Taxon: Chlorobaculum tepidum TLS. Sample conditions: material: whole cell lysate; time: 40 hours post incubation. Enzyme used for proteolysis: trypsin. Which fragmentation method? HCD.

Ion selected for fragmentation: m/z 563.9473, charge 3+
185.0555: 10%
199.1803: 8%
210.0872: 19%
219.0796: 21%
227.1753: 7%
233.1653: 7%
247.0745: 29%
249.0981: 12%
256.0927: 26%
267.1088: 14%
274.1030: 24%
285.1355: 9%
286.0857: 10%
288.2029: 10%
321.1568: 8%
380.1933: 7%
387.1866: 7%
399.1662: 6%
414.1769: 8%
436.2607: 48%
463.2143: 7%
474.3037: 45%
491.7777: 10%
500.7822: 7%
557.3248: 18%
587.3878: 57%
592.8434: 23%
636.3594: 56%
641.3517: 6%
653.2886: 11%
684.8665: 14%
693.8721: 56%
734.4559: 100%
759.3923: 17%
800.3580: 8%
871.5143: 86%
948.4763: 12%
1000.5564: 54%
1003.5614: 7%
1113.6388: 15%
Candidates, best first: {"GDMDSALEHFISVLR": "99%"}
Chemical formula: C73H116N20O24S
Calculated monoisotopic mass: 1688.8192 Da
Precursor error: +0.5 ppm
Matched intensity: 87%
Bonds covered: 11 of 14
Source protein: Thioredoxin (CT1215, Q8KD40)
Observed mass: 1688.820 Da
Order taken from the database: G1-D2, S12-V13, L14-R15
Peak assignments:
185.0555: 10% ?
199.1803: 8% ?
210.0872: 19% ?
219.0796: 21% DM-CO internal
227.1753: 7% ?
233.1653: 7% ?
247.0745: 29% DM internal
249.0981: 12% EH-H2O internal
256.0927: 26% DSA-H2O internal
267.1088: 14% EH internal
274.1030: 24% DSA internal
285.1355: 9% HF internal
286.0857: 10% b3-H2O
288.2029: 10% y2
321.1568: 8% ?
380.1933: 7% LEH internal
387.1866: 7% DSAL internal
399.1662: 6% ?
414.1769: 8% EHF internal
436.2607: 48% y7++
463.2143: 7% ?
474.3037: 45% y4
491.7777: 10% y8-H2O++
500.7822: 7% y8++
557.3248: 18% y9++
587.3878: 57% y5
592.8434: 23% y10++
636.3594: 56% y11++
641.3517: 6% ?
653.2886: 11% ?
684.8665: 14% y12-H2O++
693.8721: 56% y12++
734.4559: 100% y6
759.3923: 17% y13++
800.3580: 8% ?
871.5143: 86% y7
948.4763: 12% ?
1000.5564: 54% y8
1003.5614: 7% ?
1113.6388: 15% y9